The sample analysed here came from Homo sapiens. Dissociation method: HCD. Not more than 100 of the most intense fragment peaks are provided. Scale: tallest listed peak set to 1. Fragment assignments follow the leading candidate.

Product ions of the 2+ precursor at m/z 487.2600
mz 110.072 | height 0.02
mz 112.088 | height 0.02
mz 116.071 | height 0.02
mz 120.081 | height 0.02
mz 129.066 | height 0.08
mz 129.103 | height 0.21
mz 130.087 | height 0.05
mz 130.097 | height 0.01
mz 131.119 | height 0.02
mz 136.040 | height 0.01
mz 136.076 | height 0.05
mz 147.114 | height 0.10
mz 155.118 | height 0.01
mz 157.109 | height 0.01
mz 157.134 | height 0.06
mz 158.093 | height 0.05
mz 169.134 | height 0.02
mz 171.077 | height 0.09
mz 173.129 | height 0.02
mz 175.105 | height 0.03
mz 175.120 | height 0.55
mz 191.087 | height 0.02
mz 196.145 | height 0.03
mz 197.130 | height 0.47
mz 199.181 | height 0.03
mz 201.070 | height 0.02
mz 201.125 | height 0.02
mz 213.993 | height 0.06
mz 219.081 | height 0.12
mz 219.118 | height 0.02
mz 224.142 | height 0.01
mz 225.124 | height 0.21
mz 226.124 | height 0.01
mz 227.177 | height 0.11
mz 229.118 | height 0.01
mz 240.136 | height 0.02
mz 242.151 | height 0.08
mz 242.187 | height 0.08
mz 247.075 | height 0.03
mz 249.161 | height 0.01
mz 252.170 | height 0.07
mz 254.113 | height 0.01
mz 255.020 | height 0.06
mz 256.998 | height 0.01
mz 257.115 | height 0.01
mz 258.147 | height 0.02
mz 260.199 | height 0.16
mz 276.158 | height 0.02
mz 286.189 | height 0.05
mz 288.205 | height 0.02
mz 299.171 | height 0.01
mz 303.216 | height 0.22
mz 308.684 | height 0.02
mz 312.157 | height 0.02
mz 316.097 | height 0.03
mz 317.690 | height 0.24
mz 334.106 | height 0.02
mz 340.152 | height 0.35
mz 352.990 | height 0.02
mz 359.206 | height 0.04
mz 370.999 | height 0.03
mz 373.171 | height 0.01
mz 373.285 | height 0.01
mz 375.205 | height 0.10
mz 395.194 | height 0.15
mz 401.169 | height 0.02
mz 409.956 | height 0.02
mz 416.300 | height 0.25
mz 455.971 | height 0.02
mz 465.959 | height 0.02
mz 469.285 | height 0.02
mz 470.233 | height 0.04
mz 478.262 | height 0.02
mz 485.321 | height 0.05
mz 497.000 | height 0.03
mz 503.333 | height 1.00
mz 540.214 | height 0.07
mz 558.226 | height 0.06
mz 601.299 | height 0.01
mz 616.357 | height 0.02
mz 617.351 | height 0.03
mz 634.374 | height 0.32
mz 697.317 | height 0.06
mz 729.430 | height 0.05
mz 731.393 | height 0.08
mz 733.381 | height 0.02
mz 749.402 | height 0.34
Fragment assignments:
y1+ +R	175.120
y2+ +K	303.216
y3+ +L	416.300
y4+ +S	503.333
y4++	252.170
y5+ +M	634.374
y5++	317.690
y6+ +D	749.402
y6++	375.205
b2+ +(-17.03)-QI	225.124
b3+ +D	340.152
b5+ +MS	558.226
y1-H2O+	157.109
y1-NH3+	158.093
y2-NH3+	286.189
y4-H2O+	485.321
y5-NH3+	617.351
y5-H2O++	308.684
y6-H2O+	731.393
b5-H2O+	540.214
a2+	197.130
a3+	312.157
parent-H2O++	478.262
SL-CO internal	173.129
MS-CO internal	191.087
MS-H2O internal	201.070
SL internal	201.125
MS internal	219.081
ID internal	229.118
LK internal	242.187
DM internal	247.075
DMS-H2O internal	316.097
DMS internal	334.106
immonium R-NH3	112.088
Interpretation: (-17.03)-QIDMSLKR (probable)
Calculated monoisotopic mass: 972.5063 Da; Protein match: Glomulin (GLMN, Q92990); Protein's organism: Homo sapiens; Residues whose order the peaks leave open: Q1-I2